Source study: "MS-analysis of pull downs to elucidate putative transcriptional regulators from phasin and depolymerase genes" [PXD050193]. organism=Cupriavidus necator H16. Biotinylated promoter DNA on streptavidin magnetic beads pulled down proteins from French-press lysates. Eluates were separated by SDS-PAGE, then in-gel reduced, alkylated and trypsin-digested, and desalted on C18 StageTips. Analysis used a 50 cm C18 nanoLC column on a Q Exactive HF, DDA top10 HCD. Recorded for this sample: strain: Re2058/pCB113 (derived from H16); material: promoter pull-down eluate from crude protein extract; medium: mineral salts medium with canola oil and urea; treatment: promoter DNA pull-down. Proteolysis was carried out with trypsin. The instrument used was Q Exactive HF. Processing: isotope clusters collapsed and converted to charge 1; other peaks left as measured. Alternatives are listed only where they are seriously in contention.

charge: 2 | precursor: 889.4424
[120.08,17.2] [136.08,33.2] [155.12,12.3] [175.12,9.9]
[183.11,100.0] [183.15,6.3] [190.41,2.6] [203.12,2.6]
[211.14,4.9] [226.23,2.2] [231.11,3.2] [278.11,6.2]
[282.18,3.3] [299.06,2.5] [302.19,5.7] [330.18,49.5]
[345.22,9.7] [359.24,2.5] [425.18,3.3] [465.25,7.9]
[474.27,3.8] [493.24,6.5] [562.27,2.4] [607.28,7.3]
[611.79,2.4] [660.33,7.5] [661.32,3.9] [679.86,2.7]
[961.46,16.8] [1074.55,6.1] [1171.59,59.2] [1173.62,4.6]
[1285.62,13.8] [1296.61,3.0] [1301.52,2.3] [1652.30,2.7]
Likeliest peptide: (+26)-VGFYNPLATEGEEGLR
Probability correct: 90%
Mods: an acetaldehyde adduct on the N-terminus; Calculated mass: 1776.8683 Da; Precursor mass error: +1.1 ppm; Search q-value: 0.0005; Species: Cupriavidus necator; Neutral mass: 1776.870 Da
Peak labels: immonium F at 120.08, immonium Y at 136.08, a2 at 155.12, y1 at 175.12, b2 at 183.11, int(PL-CO) at 183.15, int(PL) at 211.14, int(YN) at 278.11, int(PLA) at 282.18, a3 at 302.19, b3 at 330.18, y3 at 345.22, int(FYN) at 425.18, a4 at 465.25, y4 at 474.27, b4 at 493.24, y6 at 660.33, y9 at 961.46, y10 at 1074.55, y11 at 1171.59